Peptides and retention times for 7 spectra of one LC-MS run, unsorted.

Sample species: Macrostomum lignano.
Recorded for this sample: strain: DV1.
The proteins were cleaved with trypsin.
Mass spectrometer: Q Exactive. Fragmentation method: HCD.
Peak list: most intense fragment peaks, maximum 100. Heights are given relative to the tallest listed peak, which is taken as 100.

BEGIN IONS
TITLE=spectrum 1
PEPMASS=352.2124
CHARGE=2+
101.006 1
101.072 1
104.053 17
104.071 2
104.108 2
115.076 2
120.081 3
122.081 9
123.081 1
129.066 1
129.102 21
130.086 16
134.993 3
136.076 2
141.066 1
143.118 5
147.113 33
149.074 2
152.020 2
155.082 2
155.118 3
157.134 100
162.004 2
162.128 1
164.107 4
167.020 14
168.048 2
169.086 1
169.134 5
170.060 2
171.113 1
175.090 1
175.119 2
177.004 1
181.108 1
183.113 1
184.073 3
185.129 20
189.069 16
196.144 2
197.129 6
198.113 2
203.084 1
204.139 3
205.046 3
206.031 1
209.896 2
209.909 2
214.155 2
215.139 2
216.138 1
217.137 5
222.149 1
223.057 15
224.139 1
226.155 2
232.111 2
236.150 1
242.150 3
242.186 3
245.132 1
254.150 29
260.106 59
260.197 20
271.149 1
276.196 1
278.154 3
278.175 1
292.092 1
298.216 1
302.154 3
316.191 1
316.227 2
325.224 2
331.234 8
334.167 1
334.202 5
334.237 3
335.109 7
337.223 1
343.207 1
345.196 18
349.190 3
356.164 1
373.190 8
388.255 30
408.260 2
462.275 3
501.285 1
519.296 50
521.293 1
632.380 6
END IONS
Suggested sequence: ALMGAIK
Confidence in the match: 0.99
Close rivals: none found
Marked peaks: a2 = 157.134 | int(MGA) = 260.106 | y5 = 519.296 | y1 = 147.113 | y4 = 388.255 | y1-H2O = 129.102 | b2 = 185.129 | y2 = 260.197 | a4 = 345.196 | imm(M) = 104.053 | y1-NH3 = 130.086 | int(MG) = 189.069 | y3 = 331.234 | b4 = 373.190 | y6 = 632.380 | int(LM-CO) = 217.137 | int(GAI) = 242.150 | y2-H2O = 242.186 | int(LMG) = 302.154 | int(GA) = 129.066 | int(LM) = 245.132 | parent-H2O^2 = 343.207 | int(GA-CO) = 101.072
tR = 30.2 min

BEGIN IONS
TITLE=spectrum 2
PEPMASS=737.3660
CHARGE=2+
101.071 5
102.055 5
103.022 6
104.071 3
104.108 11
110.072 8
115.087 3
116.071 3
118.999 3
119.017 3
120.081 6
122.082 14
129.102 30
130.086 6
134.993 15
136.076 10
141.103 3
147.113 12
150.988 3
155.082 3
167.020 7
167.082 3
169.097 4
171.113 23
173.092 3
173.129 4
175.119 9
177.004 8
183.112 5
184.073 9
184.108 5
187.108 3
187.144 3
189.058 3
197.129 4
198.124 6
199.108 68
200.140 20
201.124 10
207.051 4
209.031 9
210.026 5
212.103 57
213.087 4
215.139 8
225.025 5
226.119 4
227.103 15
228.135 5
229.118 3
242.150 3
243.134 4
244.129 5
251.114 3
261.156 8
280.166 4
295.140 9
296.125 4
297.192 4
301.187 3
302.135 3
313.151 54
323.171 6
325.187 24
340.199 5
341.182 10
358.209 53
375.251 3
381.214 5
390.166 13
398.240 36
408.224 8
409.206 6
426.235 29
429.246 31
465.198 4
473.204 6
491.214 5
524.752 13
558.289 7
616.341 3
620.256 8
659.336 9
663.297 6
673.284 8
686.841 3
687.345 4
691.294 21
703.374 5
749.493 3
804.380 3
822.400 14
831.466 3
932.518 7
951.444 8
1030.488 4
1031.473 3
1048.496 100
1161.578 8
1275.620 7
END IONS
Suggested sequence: TPNLPEYTEAPNK
Confidence in the match: 0.99
Close rivals: none found
Marked peaks: y9 = 1048.496 | b2 = 199.108 | int(PN) = 212.103 | b3 = 313.151 | y3 = 358.209 | a4 = 398.240 | y4 = 429.246 | y1-H2O = 129.102 | b4 = 426.235 | int(PNL) = 325.187 | a2 = 171.113 | int(PEYTEA) = 691.294 | int(NL-CO) = 200.140 | int(PE) = 227.103 | y7 = 822.400 | y9^2 = 524.752 | int(PEY) = 390.166 | y1 = 147.113 | y3-NH3 = 341.182 | imm(Y) = 136.076 | y6 = 659.336 | b3-H2O = 295.140 | y10 = 1161.578 | b4-H2O = 408.224 | y2 = 261.156 | int(PEYTE) = 620.256 | y8 = 951.444 | y5 = 558.289 | y11 = 1275.620 | y1-NH3 = 130.086 | b4-NH3 = 409.206 | imm(E) = 102.055 | y2-NH3 = 244.129 | int(NL) = 228.135 | y3-H2O = 340.199 | int(PN-CO) = 184.108 | int(PEYT) = 491.214 | int(AP) = 169.097 | y9-H2O = 1030.488 | int(YTEA) = 465.198 | b3-NH3 = 296.125 | y12^2+i = 687.345 | y12^2 = 686.841 | int(AP-CO) = 141.103 | y9-NH3 = 1031.473 | int(TEA) = 302.135
tR = 32.1 min

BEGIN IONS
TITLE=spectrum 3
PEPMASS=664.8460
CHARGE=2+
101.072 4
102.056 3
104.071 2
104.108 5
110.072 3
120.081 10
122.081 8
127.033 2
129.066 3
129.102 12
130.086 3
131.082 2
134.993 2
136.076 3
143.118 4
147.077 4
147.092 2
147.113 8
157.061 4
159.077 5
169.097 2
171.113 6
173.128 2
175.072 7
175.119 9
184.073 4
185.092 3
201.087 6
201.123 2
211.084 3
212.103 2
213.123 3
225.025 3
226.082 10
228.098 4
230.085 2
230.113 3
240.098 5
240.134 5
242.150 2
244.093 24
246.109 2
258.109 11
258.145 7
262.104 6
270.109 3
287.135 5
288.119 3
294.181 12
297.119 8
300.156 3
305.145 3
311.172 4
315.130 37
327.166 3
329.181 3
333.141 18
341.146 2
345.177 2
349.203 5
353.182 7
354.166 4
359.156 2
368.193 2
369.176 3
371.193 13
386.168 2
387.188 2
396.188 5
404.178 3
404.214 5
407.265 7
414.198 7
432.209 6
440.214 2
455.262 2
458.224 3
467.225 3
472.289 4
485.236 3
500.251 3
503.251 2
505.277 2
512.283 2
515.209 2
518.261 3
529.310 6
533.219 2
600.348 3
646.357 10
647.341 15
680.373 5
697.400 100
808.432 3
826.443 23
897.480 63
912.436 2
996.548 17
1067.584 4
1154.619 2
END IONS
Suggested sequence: SSSAVAEPAGPSIR
Confidence in the match: 0.99
Close rivals: none found
Marked peaks: y7 = 697.400 | y9 = 897.480 | b4-H2O = 315.130 | b3-H2O = 244.093 | y8 = 826.443 | b4 = 333.141 | y10 = 996.548 | int(AVAE) = 371.193 | y1 = 175.119 | int(SAV) = 258.145 | b2 = 175.072 | b5-H2O = 414.198 | y5 = 529.310 | int(AV) = 171.113 | b3 = 262.104 | b5 = 432.209 | int(AE) = 201.087 | int(SA) = 159.077 | a5 = 404.214 | int(SAV-H2O) = 240.134 | y7-NH3 = 680.373 | y7^2 = 349.203 | int(SSA-H2O) = 228.098 | int(AV-CO) = 143.118 | y4 = 472.289 | b2-H2O = 157.061 | y11 = 1067.584 | a2 = 147.077 | int(AG-CO) = 101.072 | int(SAVA) = 329.181 | int(AG) = 129.066 | y8-H2O = 808.432 | int(AEPA) = 369.176 | b6-H2O = 485.236 | y6 = 600.348 | imm(E) = 102.056 | a4 = 305.145 | int(VAE) = 300.156 | int(PS) = 185.092 | int(SSA) = 246.109 | y12 = 1154.619 | int(PA) = 169.097 | int(SSAV) = 345.177 | y4-NH3 = 455.262 | y5-NH3 = 512.283 | int(AVA) = 242.150 | int(SA-CO) = 131.082 | int(SI) = 201.123 | b6 = 503.251 | int(SI-CO) = 173.128
tR = 27.1 min

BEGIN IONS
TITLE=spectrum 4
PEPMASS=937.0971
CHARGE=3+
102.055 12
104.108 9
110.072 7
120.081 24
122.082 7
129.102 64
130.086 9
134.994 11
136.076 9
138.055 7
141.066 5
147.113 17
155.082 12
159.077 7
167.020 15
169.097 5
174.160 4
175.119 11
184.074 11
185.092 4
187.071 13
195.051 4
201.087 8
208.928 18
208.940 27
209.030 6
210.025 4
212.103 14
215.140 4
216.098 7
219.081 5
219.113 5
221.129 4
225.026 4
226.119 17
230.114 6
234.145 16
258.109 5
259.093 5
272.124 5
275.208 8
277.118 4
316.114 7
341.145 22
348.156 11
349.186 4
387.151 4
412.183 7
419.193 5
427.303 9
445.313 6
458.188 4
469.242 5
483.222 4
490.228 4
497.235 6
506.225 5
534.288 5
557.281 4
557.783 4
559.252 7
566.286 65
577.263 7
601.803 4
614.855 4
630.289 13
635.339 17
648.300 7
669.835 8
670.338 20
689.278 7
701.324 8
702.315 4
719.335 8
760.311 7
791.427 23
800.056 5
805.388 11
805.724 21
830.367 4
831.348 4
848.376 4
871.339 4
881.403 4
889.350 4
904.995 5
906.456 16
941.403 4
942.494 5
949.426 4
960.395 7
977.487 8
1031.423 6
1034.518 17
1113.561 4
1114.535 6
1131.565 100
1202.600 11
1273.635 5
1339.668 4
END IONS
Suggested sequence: GTAFEAAAETGGSAGEEAAPGADGVTNSVSK
Confidence in the match: 0.99
Close rivals: none found
Marked peaks: y12 = 1131.565 | y12^2 = 566.286 | y1-H2O = 129.102 | imm(F) = 120.081 | y8 = 791.427 | int(PGAD) = 341.145 | int(APG) = 226.119 | y6 = 635.339 | y1 = 147.113 | y11 = 1034.518 | y2 = 234.145 | y9 = 906.456 | b3-H2O = 212.103 | b7-H2O = 630.289 | int(GE) = 187.071 | imm(E) = 102.055 | int(PG) = 155.082 | int(AFE) = 348.156 | y13 = 1202.600 | y1-NH3 = 130.086 | y10 = 977.487 | int(EA) = 201.087 | b8-H2O = 701.324 | b8 = 719.335 | b2 = 159.077 | b7 = 648.300 | int(GEE) = 316.114 | b6-H2O = 559.252 | b6 = 577.263 | int(TN) = 216.098 | int(PGADGV) = 497.235 | b3 = 230.114 | y12-NH3 = 1114.535 | int(AGE) = 258.109 | b5 = 506.225 | int(AP) = 169.097 | y5 = 534.288 | int(EE) = 259.093 | int(AFEA) = 419.193 | y14 = 1273.635 | int(EAA) = 272.124 | b2-H2O = 141.066 | int(AF) = 219.113 | b9 = 848.376 | b10 = 949.426 | int(AGEE) = 387.151 | y12-H2O = 1113.561 | int(FE) = 277.118 | y13^2 = 601.803 | y12-H2O^2+i = 557.783 | b9-H2O = 830.367 | y12-H2O^2 = 557.281
tR = 36.5 min

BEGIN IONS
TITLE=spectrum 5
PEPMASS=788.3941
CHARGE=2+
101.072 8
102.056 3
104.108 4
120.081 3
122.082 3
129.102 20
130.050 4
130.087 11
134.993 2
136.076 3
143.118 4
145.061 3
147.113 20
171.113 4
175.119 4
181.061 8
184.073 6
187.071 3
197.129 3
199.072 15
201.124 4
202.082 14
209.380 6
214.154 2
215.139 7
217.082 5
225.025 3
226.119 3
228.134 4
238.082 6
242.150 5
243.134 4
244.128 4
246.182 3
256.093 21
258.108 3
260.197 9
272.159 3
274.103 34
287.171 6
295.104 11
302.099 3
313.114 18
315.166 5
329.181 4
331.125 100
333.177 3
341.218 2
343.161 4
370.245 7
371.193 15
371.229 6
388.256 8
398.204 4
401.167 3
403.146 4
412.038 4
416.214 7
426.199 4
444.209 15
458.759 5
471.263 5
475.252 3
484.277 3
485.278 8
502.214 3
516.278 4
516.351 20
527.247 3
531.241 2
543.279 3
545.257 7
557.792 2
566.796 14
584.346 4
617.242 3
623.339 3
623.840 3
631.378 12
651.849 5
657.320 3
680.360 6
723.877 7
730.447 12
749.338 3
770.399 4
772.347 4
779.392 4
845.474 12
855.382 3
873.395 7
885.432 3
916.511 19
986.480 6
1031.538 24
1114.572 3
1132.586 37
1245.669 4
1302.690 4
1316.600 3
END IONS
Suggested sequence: [+42.0106]-SSGGLTDADVDKQIK
Confidence in the match: 0.90
Close rivals: none found
Marked peaks: b4 = 331.125 | y10 = 1132.586 | b3 = 274.103 | y9 = 1031.538 | b3-H2O = 256.093 | y4 = 516.351 | y1-H2O = 129.102 | y1 = 147.113 | y8 = 916.511 | b4-H2O = 313.114 | b5 = 444.209 | b2-H2O = 199.072 | int(SGG) = 202.082 | y10^2 = 566.796 | y6 = 730.447 | y7 = 845.474 | y5 = 631.378 | y1-NH3 = 130.087 | y2 = 260.197 | y3 = 388.256 | imm(Q) = 101.072 | y3-H2O = 370.245 | a5 = 416.214 | y14^2 = 723.877 | b6 = 545.257 | int(LT) = 215.139 | y13^2 = 680.360 | y3-NH3 = 371.229 | int(SGG-H2O) = 184.073 | int(SGGL) = 315.166 | y8^2 = 458.759 | b2 = 217.082 | int(QI) = 242.150 | y12^2 = 651.849 | int(TDAD) = 403.146 | b5-H2O = 426.199 | b1 = 130.050 | int(GL-CO) = 143.118 | int(GGL) = 228.134 | y11 = 1245.669 | int(DK) = 244.128 | int(GGLT) = 329.181 | y12 = 1302.690 | int(GL) = 171.113 | parent-H2O^2 = 779.392 | y9^2 = 516.278 | b6-H2O = 527.247 | int(GLT) = 272.159 | y11^2+i = 623.840 | b13 = 1316.600 | y11^2 = 623.339 | int(DAD) = 302.099 | int(DADV) = 401.167 | y10-H2O = 1114.572 | int(DA) = 187.071 | a1 = 102.056 | int(SG) = 145.061 | int(LT-H2O) = 197.129 | int(QI-CO) = 214.154 | y10-H2O^2 = 557.792
tR = 32.2 min

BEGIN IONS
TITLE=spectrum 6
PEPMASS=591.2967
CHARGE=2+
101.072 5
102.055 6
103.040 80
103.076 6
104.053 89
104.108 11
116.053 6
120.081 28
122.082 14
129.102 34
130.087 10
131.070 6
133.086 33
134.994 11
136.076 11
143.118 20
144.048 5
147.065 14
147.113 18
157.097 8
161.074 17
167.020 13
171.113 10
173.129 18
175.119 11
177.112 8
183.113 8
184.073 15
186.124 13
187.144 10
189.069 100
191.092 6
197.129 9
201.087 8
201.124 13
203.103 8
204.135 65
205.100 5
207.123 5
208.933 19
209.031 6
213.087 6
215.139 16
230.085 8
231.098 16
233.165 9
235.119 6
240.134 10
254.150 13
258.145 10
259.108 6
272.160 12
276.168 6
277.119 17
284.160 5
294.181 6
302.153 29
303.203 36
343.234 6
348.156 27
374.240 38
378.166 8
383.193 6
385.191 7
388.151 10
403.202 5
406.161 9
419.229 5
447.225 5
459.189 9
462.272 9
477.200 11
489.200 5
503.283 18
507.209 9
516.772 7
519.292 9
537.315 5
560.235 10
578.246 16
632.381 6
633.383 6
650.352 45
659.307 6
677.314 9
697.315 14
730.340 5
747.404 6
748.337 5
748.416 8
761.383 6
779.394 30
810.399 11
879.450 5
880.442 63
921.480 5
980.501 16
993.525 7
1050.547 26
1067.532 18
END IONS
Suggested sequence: MGLTEFEAVGK
Confidence in the match: 0.99
Close rivals: none found
Marked peaks: b2 = 189.069 | imm(M) = 104.053 | y2 = 204.135 | y8 = 880.442 | y6 = 650.352 | y4 = 374.240 | y3 = 303.203 | y1-H2O = 129.102 | y7 = 779.394 | b3 = 302.153 | imm(F) = 120.081 | int(FEA) = 348.156 | y10 = 1050.547 | int(GL-CO) = 143.118 | y5 = 503.283 | y1 = 147.113 | int(EF) = 277.119 | a2 = 161.074 | int(TE) = 231.098 | int(LT) = 215.139 | int(GLT-H2O) = 254.150 | y2-H2O = 186.124 | int(GLT) = 272.160 | int(EFEA) = 477.200 | int(GL) = 171.113 | y1-NH3 = 130.087 | int(EFE-H2O) = 388.151 | int(LT-CO) = 187.144 | int(LT-H2O) = 197.129 | int(EFE) = 406.161 | int(TEFE) = 507.209 | int(EA) = 201.087 | int(VG) = 157.097 | int(TEF) = 378.166 | int(TE-CO) = 203.103 | y9 = 993.525 | b4-H2O = 385.191 | y10-H2O^2 = 516.772 | int(TE-H2O) = 213.087 | y7-H2O = 761.383 | int(EF-H2O) = 259.108 | imm(E) = 102.055 | int(FEAV) = 447.225 | b4 = 403.202
Likely co-fragmented peptide: ISGLIYEETR, charge 2, m/z 590.81; its peaks: y1 = 175.119 | b2 = 201.124 | b3 = 258.145 | y2 = 276.168 | y5 = 697.315 | y6 = 810.399 | y8 = 980.501 | y9 = 1067.532
tR = 43.5 min

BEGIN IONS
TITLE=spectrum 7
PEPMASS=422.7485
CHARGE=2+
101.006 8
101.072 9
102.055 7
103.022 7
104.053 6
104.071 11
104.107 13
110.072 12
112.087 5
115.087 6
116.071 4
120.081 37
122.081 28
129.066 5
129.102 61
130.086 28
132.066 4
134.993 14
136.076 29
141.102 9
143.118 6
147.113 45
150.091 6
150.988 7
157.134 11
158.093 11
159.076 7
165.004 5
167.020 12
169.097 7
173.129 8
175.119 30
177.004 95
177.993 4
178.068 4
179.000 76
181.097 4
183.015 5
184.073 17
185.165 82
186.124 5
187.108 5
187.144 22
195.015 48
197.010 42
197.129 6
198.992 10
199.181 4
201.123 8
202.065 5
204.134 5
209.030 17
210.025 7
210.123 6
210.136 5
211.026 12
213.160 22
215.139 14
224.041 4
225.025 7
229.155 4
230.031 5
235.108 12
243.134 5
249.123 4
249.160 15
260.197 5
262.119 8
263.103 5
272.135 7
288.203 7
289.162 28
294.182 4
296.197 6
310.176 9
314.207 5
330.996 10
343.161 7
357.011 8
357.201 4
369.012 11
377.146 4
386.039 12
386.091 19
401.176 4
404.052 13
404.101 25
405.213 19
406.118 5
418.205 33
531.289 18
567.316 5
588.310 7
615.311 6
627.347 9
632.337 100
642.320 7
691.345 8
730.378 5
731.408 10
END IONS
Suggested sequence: LVTLEGGR
Confidence in the match: 0.99
Close rivals: none found
Marked peaks: y6 = 632.337 | a2 = 185.165 | y4 = 418.205 | y1 = 175.119 | y3 = 289.162 | b2 = 213.160 | y5 = 531.289 | y1-NH3 = 158.093 | y7 = 731.408 | imm(E) = 102.055 | y3-NH3 = 272.135 | b3-H2O = 296.197 | y6-NH3 = 615.311 | b3 = 314.207 | imm(R-NH3) = 112.087 | y4-NH3 = 401.176 | y7-H2O^2 = 357.201
tR = 27.7 min